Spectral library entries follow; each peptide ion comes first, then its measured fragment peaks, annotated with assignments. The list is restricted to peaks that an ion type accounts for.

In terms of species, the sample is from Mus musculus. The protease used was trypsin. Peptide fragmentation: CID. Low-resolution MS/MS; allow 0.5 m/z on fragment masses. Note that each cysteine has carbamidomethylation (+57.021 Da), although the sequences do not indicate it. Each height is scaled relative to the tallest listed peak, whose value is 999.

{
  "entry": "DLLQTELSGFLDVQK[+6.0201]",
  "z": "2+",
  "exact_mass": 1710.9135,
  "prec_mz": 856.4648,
  "peaks": [[1560.0,122,"b14"],[1413.6,135,"b13-18"],[1370.8,313,"y12"],[1333.7,239,"b12 isotope"],[1332.6,233,"b12"],[1315.8,211,"b12-17"],[1242.6,367,"y11"],[1218.6,158,"b11 isotope"],[1217.6,662,"b11"],[1200.6,143,"b11-17"],[1141.6,254,"y10"],[1087.4,147,"b10-17"],[1012.5,668,"y9"],[994.5,115,"y9-18"],[899.5,515,"y8"],[881.5,126,"y8-18"],[847.3,189,"precursor-18^2+"],[812.4,999,"y7"],[755.4,306,"y6"],[700.5,250,"b6"],[682.3,311,"b6-18"],[571.4,241,"b5 or y10^2+"],[496.2,192,"y4 isotope"],[495.3,727,"y4"],[380.1,324,"y3"],[342.1,151,"b3"]]
}
Certainty: 99%

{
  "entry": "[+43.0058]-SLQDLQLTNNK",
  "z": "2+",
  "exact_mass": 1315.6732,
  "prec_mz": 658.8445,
  "peaks": [[946.4,200,"y8 isotope"],[945.5,311,"y8"],[943.4,304,"b8 isotope"],[942.5,801,"b8"],[925.3,175,"b8-18 isotope"],[924.4,299,"b8-18"],[842.4,376,"b7 isotope"],[841.5,838,"b7"],[830.5,208,"y7"],[728.2,183,"b6"],[718.4,142,"y6 isotope"],[717.5,439,"y6"],[650.1,640,"precursor-18^2+"],[601.1,330,"b5 isotope"],[600.2,639,"b5"],[594.0,465,"y10^2+"],[590.3,183,"y5 isotope"],[589.3,639,"y5"],[537.4,192,"y9^2+"],[487.1,352,"b4"],[477.1,211,"y4 isotope"],[476.1,999,"y4"],[376.2,143,"y3 isotope"],[375.2,888,"y3"],[261.1,196,"y2"]]
}
Certainty: 90%

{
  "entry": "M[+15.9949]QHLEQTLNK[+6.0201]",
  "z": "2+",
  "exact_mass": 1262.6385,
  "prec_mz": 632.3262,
  "peaks": [[1111.5,260,"b9"],[997.3,420,"b8"],[989.4,490,"y8 isotope"],[988.5,999,"y8"],[979.3,183,"b8-18"],[866.3,212,"b7-18"],[852.4,364,"y7 isotope"],[851.4,748,"y7"],[783.2,187,"b6"],[738.3,969,"y6"],[720.4,225,"y6-18"],[656.5,140,"b5 isotope"],[655.3,454,"b5"],[623.7,486,"precursor-18^2+"],[610.4,160,"y5 isotope"],[609.4,385,"y5"],[591.3,254,"y5-18"],[526.2,600,"b4"],[495.2,763,"y8^2+"],[481.3,471,"y4"],[413.2,235,"b3"],[380.1,291,"y3"],[267.3,662,"y2"],[259.0,227,"b2-17"],[250.1,167,"y2-17"],[248.1,174,"a2"]]
}
Certainty: 99%

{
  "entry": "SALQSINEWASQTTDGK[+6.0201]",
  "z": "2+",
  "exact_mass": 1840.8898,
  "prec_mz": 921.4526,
  "peaks": [[1632.6,131,"b15"],[1442.6,166,"y13"],[1355.7,169,"y12"],[1287.6,120,"a12"],[1242.5,432,"y11"],[1128.5,145,"y10"],[999.4,280,"y9"],[843.4,640,"b8"],[813.3,780,"y8"],[743.4,443,"y7 isotope"],[742.3,999,"y7"],[655.2,319,"y6"],[600.3,238,"b6"],[527.2,408,"y5"]]
}
Certainty: 99%

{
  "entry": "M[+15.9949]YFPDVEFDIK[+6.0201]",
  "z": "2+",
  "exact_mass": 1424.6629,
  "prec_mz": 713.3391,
  "peaks": [[1116.7,252,"y9 isotope"],[1115.5,449,"y9"],[969.5,741,"y8 isotope"],[968.4,999,"y8"],[871.4,110,"y7"],[769.3,112,"b6"],[756.5,212,"y6"],[670.4,95,"b5"],[658.2,172,"y5 isotope"],[657.2,323,"y5"],[459.3,291,"b3 isotope"],[458.1,950,"b3"],[311.2,220,"b2"],[283.1,207,"a2"]]
}
Certainty: 99%